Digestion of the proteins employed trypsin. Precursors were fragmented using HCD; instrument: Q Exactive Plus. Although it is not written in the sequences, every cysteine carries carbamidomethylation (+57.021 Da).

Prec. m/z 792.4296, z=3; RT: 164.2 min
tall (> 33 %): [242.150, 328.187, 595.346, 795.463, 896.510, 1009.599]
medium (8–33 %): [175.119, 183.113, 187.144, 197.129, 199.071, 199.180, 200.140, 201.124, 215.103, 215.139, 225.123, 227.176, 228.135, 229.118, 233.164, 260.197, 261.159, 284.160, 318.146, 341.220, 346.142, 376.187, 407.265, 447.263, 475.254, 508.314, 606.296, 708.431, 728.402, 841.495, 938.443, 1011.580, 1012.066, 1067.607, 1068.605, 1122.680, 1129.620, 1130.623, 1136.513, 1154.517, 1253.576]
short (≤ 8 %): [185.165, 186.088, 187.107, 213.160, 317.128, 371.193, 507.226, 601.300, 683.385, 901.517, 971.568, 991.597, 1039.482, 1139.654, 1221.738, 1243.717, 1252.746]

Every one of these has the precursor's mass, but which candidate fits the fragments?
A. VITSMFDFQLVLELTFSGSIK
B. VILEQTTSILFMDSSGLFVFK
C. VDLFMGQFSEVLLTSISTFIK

Which one? C, VDLFMGQFSEVLLTSISTFIK.

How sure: 0.99
Ion assignments:
  183.113 internal SI-H2O
  185.165 internal VL-CO
  186.088 internal GQ
  187.107 a2
  187.144 internal LT-CO
  197.129 internal LT-H2O
  199.180 internal LL-CO
  201.124 internal SI
  213.160 internal VL
  215.103 b2
  215.139 internal LT
  227.176 internal LL
  229.118 internal DL
  233.164 internal LF-CO
  260.197 y2
  261.159 internal LF
  317.128 internal MGQ
  328.187 b3
  376.187 internal DLF
  407.265 y3
  447.263 a4
  475.254 b4
  507.226 internal DLFM
  508.314 y4
  595.346 y5
  606.296 b5
  708.431 y6
  795.463 y7
  896.510 y8
  938.443 b8
  1009.599 y9
  1122.680 y10
  1136.513 b10-H2O
  1154.517 b10
  1221.738 y11
  1253.576 b11